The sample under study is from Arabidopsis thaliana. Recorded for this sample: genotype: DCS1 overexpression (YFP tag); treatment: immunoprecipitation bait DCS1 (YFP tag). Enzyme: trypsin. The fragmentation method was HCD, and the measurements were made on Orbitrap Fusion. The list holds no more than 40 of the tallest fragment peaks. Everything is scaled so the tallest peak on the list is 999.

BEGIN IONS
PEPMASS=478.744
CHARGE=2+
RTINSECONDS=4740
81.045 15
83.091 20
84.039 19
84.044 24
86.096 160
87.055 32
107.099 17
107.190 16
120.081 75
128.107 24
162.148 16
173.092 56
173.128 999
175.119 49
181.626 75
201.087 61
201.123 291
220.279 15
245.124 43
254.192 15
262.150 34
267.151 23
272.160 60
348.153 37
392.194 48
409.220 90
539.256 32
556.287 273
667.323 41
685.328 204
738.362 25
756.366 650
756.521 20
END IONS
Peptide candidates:
  SLAEFFSR [99%]
Formula: C44H65N11O13; Monoisotopic mass: 955.4763 Da; Share of listed intensity explained: 91%; Cleavages seen: 6 of 7; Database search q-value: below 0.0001
Fragment assignments: {"Imm-E-H2O": 84.044, "Imm-L/I": 86.096, "Imm-F": 120.081, "internal AE-CO": 173.092, "a2": 173.128, "y1": 175.119, "internal AE": 201.087, "b2": 201.123, "y2-NH3": 245.124, "y2": 262.150, "b3": 272.160, "internal AEF": 348.153, "y3-NH3": 392.194, "y3": 409.220, "y4-NH3": 539.256, "y4": 556.287, "y5-H2O": 667.323, "y5": 685.328, "y6-H2O": 738.362, "y6": 756.366}